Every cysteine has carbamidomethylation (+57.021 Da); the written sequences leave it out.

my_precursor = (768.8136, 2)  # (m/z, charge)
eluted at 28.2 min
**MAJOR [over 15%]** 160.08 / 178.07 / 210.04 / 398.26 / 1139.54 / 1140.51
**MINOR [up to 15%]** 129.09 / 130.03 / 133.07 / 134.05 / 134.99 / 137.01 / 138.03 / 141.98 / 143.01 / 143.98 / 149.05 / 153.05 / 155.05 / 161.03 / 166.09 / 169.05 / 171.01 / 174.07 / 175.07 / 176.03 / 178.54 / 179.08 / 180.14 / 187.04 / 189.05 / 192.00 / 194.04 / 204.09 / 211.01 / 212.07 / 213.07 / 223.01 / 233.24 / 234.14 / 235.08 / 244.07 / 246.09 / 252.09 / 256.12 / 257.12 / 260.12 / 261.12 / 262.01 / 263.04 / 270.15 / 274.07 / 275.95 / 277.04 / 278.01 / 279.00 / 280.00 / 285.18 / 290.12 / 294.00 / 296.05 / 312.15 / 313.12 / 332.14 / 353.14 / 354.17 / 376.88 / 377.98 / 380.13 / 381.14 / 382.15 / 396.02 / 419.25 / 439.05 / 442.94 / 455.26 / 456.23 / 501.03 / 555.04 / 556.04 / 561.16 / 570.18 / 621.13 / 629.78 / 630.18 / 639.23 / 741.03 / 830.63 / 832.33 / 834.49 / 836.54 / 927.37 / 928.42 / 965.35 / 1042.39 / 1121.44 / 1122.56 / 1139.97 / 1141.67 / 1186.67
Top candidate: IFHPDTCSCEDR (0.80); alternatively LFHPDTCSCEDR (0.15)
The I/L forms fit the peaks equally well.
Observed mass: 1535.613 Da
Assigned peaks, taking the likeliest candidate: 1139.54 [y9], 398.26 [b3], 927.37 [y7], 175.07 [y1], 928.42 [y7 isotope], 1042.39 [y8], 290.12 [y2], 1121.44 [y9-H2O]

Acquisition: Digest: trypsin. Fragmentation = HCD. MS2 resolution: low (0.5 m/z tolerance).